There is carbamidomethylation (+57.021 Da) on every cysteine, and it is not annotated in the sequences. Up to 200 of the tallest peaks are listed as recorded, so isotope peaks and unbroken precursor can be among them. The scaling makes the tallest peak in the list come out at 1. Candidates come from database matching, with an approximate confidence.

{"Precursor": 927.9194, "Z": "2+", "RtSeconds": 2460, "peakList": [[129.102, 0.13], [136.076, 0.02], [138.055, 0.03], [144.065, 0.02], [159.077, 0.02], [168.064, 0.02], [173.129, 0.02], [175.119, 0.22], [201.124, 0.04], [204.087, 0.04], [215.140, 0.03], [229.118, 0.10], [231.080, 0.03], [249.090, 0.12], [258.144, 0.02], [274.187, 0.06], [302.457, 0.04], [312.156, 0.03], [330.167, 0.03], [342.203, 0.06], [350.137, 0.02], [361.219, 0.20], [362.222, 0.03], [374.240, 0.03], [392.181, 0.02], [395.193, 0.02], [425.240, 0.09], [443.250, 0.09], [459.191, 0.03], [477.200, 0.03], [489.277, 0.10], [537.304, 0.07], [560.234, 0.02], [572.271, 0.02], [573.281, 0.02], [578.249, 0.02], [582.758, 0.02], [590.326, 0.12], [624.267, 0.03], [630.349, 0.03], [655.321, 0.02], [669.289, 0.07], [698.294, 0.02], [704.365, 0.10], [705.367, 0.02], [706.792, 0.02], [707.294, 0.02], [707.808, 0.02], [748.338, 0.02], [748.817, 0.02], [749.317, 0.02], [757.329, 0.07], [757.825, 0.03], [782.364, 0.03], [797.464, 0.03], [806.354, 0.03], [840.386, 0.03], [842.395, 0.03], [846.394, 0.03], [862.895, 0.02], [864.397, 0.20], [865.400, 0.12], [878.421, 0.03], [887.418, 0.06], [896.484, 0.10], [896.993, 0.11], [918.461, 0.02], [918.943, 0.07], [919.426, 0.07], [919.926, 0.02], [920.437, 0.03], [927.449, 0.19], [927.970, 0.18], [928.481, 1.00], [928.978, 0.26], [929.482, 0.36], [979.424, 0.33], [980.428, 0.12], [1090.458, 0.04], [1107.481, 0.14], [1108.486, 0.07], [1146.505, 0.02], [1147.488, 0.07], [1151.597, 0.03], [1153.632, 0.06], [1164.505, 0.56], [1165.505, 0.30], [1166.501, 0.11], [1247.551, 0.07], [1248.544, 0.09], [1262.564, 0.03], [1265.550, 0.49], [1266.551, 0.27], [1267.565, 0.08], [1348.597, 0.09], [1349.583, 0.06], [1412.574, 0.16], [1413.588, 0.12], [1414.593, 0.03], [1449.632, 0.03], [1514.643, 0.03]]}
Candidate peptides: {"LDLTM[Oxidation]TGQDCNTQSVR": "99%"}
Error: -0.3 ppm
Bond coverage: 14 of 15
Species: Nasonia vitripennis
Observed mass: 1853.824 Da
Residues the ladder does not order: L1-D2
Peak annotations: 175.12: y1 +R; 274.19: y2 +V; 361.22: y3 +S; 489.28: y4 +Q; 590.33: y5 +T; 704.37: y6 +N; 864.40: y7 +C; 979.42: y8 +D; 1107.48: y9 +Q; 1164.51: y10 +G; 582.76: y10++; 1265.55: y11 +T; 1412.57: y12 +M[Oxidation]; 706.79: y12++; 229.12: b2 +LD; 342.20: b3 +L; 443.25: b4 +T; 846.39: y7-H2O; 1090.46: y9-NH3; 1146.51: y10-H2O; 1147.49: y10-NH3; 1247.55: y11-H2O; 624.27: y11-H2O++; 1348.60: y12-CH4SO; 1449.63: y13-CH4SO; 425.24: b4-H2O; 572.27: b5-H2O; 201.12: a2; 159.08: int TG; 215.14: int LT; 231.08: int TM[Oxidation]-H2O; 249.09: int TM[Oxidation]; 312.16: int DLT-H2O; 330.17: int DLT; 350.14: int TM[Oxidation]T; 477.20: int DLTM[Oxidation]; 362.22: y3 isotope; 705.37: y6 isotope; 707.29: y12++ isotope; 865.40: y7 isotope; 980.43: y8 isotope; 1108.49: y9 isotope; 1165.51: y10 isotope; 1166.50: y10 2nd isotope; 1266.55: y11 isotope; 1267.57: y11 2nd isotope; 1413.59: y12 isotope; 1414.59: y12 2nd isotope

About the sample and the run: The sample under study is from Nasonia vitripennis. Proteins were digested with trypsin. MS instrument: Q Exactive HF.